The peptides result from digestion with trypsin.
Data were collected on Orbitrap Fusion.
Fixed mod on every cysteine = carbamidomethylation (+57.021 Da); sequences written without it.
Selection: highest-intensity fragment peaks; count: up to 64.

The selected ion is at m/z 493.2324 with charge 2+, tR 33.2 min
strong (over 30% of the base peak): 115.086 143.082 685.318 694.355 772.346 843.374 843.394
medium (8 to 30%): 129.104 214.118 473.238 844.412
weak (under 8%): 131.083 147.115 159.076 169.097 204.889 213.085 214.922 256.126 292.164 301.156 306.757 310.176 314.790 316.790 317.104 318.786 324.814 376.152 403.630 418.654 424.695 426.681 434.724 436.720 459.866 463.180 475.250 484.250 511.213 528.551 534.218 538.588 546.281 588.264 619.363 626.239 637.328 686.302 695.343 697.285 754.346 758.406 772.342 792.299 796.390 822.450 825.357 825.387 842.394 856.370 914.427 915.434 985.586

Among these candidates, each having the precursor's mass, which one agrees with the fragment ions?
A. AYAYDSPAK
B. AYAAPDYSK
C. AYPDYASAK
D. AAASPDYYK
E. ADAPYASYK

AAASPDYYK, option D. b and y ions matched in the spectrum: 2 for A, 2 for B, 2 for C, 11 for D and 3 for E.

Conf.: 99%
Matched peaks: a2 (115.086) | y1-H2O (129.104) | b2 (143.082) | y1 (147.115) | internal AS (159.076) | internal PD (213.085) | b3 (214.118) | y2-H2O (292.164) | b4 (301.156) | y2 (310.176) | internal PDY (376.152) | internal SPDY (463.180) | y3 (473.238) | y4 (588.264) | y5 (685.318) | y6-H2O (754.346) | y6 (772.346) | y7-H2O (825.387) | y7 (843.394) | y8 (914.427)